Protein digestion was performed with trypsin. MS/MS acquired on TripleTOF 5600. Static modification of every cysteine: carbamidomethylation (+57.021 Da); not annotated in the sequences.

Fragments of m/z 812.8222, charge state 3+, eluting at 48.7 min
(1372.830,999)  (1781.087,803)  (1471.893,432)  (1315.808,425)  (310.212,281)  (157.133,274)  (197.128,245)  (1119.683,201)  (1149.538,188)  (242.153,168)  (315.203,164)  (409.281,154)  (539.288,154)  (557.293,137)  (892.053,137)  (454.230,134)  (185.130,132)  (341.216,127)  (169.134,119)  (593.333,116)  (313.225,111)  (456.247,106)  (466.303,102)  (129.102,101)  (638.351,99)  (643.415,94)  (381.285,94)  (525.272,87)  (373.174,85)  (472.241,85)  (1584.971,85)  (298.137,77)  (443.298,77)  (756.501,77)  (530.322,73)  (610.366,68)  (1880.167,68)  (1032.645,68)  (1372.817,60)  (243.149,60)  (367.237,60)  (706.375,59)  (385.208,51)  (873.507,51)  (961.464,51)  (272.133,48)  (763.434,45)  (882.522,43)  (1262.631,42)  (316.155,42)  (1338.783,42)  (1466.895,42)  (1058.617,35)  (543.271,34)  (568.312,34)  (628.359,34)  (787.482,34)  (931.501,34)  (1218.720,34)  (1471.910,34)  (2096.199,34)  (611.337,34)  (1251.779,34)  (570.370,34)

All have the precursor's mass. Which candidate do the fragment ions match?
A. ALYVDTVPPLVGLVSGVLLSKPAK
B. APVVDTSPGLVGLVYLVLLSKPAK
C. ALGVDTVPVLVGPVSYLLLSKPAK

C = ALGVDTVPVLVGPVSYLLLSKPAK. Matching the b and y ions to the spectrum gives 7 for A, 6 for B and 20 for C.

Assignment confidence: 99%
Assigned peaks: 315.203 y3 | 443.298 y4 | 530.322 y5 | 643.415 y6 | 756.501 y7 | 1032.645 y9 | 1119.683 y10 | 1315.808 y12 | 1372.817 y13 | 1471.893 y14 | 1584.971 y15 | 1781.087 y17 | 1880.167 y18 | 2096.199 y20 | 185.130 b2 | 242.153 b3 | 341.216 b4 | 456.247 b5 | 557.293 b6 | 1218.720 b13 | 129.102 y1-H2O | 882.522 y17-NH3++ | 539.288 b6-H2O | 638.351 b7-H2O | 157.133 a2 | 313.225 a4 | 169.134 internal VP-CO | 197.128 internal VP | 310.212 internal PVL | 367.237 internal LVGP | 373.174 internal GVDT | 385.208 internal LGVD | 409.281 internal VPVL | 466.303 internal PVLVG